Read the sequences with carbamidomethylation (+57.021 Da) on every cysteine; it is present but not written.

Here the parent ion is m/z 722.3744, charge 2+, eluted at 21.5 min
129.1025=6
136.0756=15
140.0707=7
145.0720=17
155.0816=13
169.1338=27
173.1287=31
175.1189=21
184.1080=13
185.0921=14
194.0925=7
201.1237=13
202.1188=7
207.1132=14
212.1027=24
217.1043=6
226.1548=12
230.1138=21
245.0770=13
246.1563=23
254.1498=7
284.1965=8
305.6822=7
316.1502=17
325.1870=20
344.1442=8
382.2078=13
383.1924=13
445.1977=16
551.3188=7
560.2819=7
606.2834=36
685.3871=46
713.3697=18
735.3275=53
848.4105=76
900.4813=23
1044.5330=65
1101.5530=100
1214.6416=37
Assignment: QTLGPVLESSGEAR
Chance of being right: 99%
Elemental formula: C60H102N18O23 | Monoisotopic mass: 1442.7365 Da
Annotation: 1101.5530 [y11]; 848.4105 [y8]; 1044.5330 [y10]; 735.3275 [y7]; 1214.6416 [y12]; 606.2834 [y6]; 212.1027 [b2-H2O]; 246.1563 [y2]; 175.1189 [y1]; 230.1138 [b2]; 325.1870 [b3-H2O]; 713.3697 [p-H2O++]; 155.0816 [internal GP]; 383.1924 [b4-NH3]; 382.2078 [b4-H2O]; 202.1188 [a2]; 254.1498 [internal GPV]

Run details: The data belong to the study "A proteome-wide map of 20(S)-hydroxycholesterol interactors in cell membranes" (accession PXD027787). Derived from Mus musculus. Recorded for this sample: strain: NIH3T3; material: cell lysate; extract: biotinylated 20(S)-hydroxycholesterol probe pulldown. Enzyme used for proteolysis: trypsin. How were the ions fragmented? By HCD.